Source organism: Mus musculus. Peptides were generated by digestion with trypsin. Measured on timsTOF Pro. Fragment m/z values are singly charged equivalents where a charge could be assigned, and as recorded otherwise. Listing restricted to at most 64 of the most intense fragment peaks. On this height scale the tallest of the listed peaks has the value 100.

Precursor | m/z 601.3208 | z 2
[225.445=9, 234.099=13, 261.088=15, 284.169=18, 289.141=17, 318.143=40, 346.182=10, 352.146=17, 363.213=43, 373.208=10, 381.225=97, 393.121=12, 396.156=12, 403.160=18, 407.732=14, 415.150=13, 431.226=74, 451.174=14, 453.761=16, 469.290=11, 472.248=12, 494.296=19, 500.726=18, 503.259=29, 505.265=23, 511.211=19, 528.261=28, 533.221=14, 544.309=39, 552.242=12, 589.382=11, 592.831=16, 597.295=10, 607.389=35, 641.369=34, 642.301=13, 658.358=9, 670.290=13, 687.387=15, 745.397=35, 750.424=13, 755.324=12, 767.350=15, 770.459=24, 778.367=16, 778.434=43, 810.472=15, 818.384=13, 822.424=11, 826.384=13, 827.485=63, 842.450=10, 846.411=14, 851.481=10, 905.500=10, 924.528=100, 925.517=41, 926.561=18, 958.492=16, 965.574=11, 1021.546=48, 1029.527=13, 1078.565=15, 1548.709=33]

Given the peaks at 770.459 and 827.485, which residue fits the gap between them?
The gap is 57.026, which matches glycine (G), residue mass 57.021.

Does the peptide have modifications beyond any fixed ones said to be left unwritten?
None to report.

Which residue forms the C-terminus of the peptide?
K = lysine.

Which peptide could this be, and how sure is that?
1. YNPGYLLPHK [near certain, 99%]

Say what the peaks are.
261.09 [b2-NH3] | 284.17 [y2] | 318.14 [internal PGY] | 363.21 [y3-H2O] | 381.23 [y3] | 431.23 [internal PGYL] | 528.26 [b9 2+] | 544.31 [internal PGYLL] | 607.39 [y5] | 641.37 [internal PGYLLP] | 770.46 [y6] | 827.49 [y7] | 924.53 [y8] | 1021.55 [y9-NH3]